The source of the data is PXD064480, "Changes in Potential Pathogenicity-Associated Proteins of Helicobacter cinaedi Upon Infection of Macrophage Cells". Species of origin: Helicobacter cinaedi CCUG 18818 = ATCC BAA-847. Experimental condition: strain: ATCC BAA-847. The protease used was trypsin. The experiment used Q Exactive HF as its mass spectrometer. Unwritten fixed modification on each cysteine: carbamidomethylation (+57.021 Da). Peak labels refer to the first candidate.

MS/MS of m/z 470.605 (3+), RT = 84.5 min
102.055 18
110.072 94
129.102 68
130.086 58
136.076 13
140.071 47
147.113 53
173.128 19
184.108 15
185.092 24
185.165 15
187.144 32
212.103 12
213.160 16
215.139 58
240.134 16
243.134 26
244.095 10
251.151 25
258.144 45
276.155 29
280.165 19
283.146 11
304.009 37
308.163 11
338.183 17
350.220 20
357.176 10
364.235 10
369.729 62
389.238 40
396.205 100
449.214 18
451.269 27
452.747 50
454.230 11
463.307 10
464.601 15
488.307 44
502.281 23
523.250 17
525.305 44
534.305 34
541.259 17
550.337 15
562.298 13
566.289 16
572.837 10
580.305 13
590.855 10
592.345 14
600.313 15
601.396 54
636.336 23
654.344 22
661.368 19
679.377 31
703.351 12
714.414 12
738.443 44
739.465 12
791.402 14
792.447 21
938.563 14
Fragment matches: immonium E at 102.055, immonium H at 110.072, y1-H2O at 129.102, y1-NH3 at 130.086, y1 at 147.113, LV-CO internal at 185.165, TL-CO internal at 187.144, b2-H2O at 212.103, LV internal at 213.160, TL internal at 215.139, LE internal at 243.134, LH internal at 251.151, y2-H2O at 258.144, y2 at 276.155, SLH internal at 338.183, HLV internal at 350.220, LHL internal at 364.235, y6++ at 369.729, y3 at 389.238, b7-H2O++ at 396.205, SLHL internal at 451.269, b8-H2O++ at 452.747, b4-H2O at 454.230, precursor-H2O+++ at 464.601, y4 at 488.307, b9-H2O++ at 502.281, y9-H2O++ at 525.305, y9++ at 534.305, b5-H2O at 541.259, y10++ at 590.855, y5 at 601.396, b6-H2O at 654.344, y6 at 738.443, b7-H2O at 791.402, y8 at 938.563
Best match: QTLESLHLVLEK
Certainty: 99%
Modifications: none
Molecular formula: C63H108N16O20
Backbone bonds with an ion: 9 of 11
Neutral mass: 1408.793 Da